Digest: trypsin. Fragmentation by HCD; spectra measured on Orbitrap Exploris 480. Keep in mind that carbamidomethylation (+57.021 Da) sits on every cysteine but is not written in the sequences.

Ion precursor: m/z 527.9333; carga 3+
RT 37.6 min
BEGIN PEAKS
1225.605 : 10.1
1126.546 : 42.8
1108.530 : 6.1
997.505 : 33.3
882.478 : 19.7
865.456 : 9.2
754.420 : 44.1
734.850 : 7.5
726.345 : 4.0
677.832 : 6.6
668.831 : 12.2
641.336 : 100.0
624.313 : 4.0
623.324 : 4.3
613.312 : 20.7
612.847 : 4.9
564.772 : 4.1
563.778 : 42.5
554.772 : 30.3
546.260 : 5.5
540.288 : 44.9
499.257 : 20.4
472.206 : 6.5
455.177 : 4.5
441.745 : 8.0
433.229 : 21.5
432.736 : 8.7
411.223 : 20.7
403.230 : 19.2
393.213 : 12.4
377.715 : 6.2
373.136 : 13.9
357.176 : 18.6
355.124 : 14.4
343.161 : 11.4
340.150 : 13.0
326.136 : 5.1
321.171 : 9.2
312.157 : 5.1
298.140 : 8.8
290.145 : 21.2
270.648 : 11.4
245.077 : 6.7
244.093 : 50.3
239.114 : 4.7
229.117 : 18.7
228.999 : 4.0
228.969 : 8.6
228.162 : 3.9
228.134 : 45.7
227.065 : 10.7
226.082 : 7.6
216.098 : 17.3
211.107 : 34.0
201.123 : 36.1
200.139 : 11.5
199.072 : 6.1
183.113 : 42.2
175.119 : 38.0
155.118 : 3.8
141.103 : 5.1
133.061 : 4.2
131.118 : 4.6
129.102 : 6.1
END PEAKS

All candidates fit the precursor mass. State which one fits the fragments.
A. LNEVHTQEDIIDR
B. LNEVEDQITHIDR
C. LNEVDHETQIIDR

B

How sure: confident, 99%
Fragment annotation: 175.119 = y_1, 290.145 = y_2, 403.230 = y_3, 540.288 = y_4, 270.648 = y_4++, 641.336 = y_5, 321.171 = y_5++, 754.420 = y_6, 377.715 = y_6++, 882.478 = y_7, 441.745 = y_7++, 997.505 = y_8, 499.257 = y_8++, 1126.546 = y_9, 563.778 = y_9++, 1225.605 = y_10, 613.312 = y_10++, 677.832 = y_11++, 734.850 = y_12++, 228.134 = b_2, 357.176 = b_3, 623.324 = y_5-H2O, 624.313 = y_5-NH3, 865.456 = y_7-NH3, 432.736 = y_7-H2O++, 433.229 = y_7-NH3++, 1108.530 = y_9-H2O, 554.772 = y_9-H2O++, 668.831 = y_11-H2O++, 726.345 = y_12-NH3++, 211.107 = b_2-NH3, 340.150 = b_3-NH3, 200.139 = a_2, 201.123 = internal-EV-CO, 216.098 = internal-NE-CO, 226.082 = internal-NE-H2O, 227.065 = internal-ED-H2O, 229.117 = internal-EV, 239.114 = internal-TH, 244.093 = internal-NE, 245.077 = internal-ED, 343.161 = internal-NEV, 355.124 = internal-EDQ-H2O, 373.136 = internal-EDQ, 472.206 = internal-NEVE